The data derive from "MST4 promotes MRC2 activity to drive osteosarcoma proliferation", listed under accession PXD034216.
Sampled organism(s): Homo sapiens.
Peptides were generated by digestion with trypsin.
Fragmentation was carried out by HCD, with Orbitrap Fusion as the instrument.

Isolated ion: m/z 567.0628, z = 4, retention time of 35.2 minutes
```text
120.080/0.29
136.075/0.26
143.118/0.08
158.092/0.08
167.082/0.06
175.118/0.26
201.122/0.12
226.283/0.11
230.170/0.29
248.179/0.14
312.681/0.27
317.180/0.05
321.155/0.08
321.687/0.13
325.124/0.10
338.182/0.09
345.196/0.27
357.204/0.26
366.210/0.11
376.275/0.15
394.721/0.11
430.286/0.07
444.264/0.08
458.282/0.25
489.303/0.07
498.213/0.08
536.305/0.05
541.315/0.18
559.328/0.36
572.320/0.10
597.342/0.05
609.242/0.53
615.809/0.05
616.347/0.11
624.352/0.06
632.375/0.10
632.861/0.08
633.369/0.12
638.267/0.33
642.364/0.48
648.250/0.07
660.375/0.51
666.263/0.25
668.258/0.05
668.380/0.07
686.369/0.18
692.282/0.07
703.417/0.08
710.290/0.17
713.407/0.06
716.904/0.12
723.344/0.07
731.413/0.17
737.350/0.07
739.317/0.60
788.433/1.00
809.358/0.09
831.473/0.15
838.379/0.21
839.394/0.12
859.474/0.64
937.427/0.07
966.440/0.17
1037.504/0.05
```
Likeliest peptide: (tmt)-DVQNFPAATDEK(tmt)DK(tmt)
Reliability: probable
PTMs: a TMT 6/10/11-plex tag on the N-terminus, a TMT 6/10/11-plex tag on K12 and a TMT 6/10/11-plex tag on K14
Theoretical neutral mass: 2264.2257 Da
Intensity explained: 16%
Bonds covered: 10 of 13
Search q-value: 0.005
Source protein: Protein diaphanous homolog 1 (DIAPH1, O60610)
What each peak is: Imm-F 120.08; intact tag 230.17; b1+ 345.20; y1+ 376.28; b2+ 444.26; y4++ 489.30; b3+ 572.32; y6++ 597.34; y7-NH3++ 624.35; y7++ 632.86; y8++ 668.38; b4+ 686.37; y9++ 716.90